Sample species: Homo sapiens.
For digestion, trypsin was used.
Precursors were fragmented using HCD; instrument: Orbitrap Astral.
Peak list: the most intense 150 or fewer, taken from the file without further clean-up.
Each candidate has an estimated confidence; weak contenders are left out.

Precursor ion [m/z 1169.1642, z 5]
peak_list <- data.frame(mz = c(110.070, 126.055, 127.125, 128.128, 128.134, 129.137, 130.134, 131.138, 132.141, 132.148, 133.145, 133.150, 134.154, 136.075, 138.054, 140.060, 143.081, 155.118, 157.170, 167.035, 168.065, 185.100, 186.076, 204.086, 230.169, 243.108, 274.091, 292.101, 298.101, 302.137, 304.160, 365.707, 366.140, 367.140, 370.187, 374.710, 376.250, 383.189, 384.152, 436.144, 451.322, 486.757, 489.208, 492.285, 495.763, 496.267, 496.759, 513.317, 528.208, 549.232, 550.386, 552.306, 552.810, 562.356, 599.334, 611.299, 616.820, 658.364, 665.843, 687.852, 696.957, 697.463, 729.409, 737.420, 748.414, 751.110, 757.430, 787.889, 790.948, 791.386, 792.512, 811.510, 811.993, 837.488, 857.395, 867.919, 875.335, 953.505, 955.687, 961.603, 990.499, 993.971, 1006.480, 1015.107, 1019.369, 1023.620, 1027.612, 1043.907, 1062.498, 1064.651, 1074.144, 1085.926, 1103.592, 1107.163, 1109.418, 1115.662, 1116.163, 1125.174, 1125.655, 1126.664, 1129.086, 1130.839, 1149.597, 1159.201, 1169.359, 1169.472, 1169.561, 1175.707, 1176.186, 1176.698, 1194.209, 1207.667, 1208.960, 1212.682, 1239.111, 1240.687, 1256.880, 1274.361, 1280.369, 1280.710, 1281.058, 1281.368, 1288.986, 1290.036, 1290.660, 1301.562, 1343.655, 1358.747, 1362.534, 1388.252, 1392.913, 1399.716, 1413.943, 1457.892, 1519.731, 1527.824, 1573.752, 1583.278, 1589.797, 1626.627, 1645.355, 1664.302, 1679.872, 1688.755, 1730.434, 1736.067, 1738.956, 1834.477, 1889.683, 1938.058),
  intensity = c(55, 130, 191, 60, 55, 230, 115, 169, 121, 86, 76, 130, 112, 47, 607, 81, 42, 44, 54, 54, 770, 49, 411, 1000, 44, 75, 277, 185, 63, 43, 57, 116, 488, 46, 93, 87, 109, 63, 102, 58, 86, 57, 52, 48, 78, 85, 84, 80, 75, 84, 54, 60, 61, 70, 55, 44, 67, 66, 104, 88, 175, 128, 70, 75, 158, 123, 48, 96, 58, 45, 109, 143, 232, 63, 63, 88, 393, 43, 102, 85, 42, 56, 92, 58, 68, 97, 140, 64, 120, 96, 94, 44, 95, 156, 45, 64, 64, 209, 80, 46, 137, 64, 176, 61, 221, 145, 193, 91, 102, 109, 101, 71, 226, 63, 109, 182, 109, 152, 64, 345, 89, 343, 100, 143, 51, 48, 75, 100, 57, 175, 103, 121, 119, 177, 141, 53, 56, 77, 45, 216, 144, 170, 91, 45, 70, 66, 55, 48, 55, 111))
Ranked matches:
1. (+304.21)-ADGTVNQIEGEATPVN(+2204.77)LTEPAK(+304.21)LEVK(+304.21) as its M+1 isotope (probable)
PTMs: a TMTpro tag on the N-terminus, an N-glycan of composition HexNAc4Hex5NeuAc2 on N16, a TMTpro tag on K22 and a TMTpro tag on K26
Formula: C225[13C]21H406N40[15N]6O113
Theoretical neutral mass: 5839.7964 Da
Intensity explained: 41%
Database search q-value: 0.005
Protein: Apolipoprotein D (APOD, P05090)
Position in protein: 83-108
Precursor neutral mass: 5840.785 Da (M+1 peak)
Fragment assignments: 127.125 reporter ion, 128.128 reporter ion, 128.134 reporter ion, 129.137 reporter ion, 130.134 reporter ion, 131.138 reporter ion, 132.141 reporter ion, 132.148 reporter ion, 133.145 reporter ion, 133.150 reporter ion, 134.154 reporter ion, 138.054 HexNAc fragment, 168.065 HexNAc-2H2O, 186.076 HexNAc-H2O, 204.086 HexNAc, 274.091 NeuAc-H2O, 292.101 NeuAc, 366.140 HexHexNAc, 367.140 HexHexNAc isotope, 376.250 b1, 451.322 y1, 696.957 y7++, 697.463 y7++ isotope, 748.414 b5, 792.512 y4, 811.993 y9++, 1015.107 y13-NH3++, 1023.620 y13++, 1074.144 y14++, 1103.592 b8, 1194.209 y17-NH3++, 1212.682 Y0+++, 1280.369 Y1+++, 1280.710 Y1+++ isotope, 1392.913 y7, 1573.752 b13-NH3, 1736.067 y10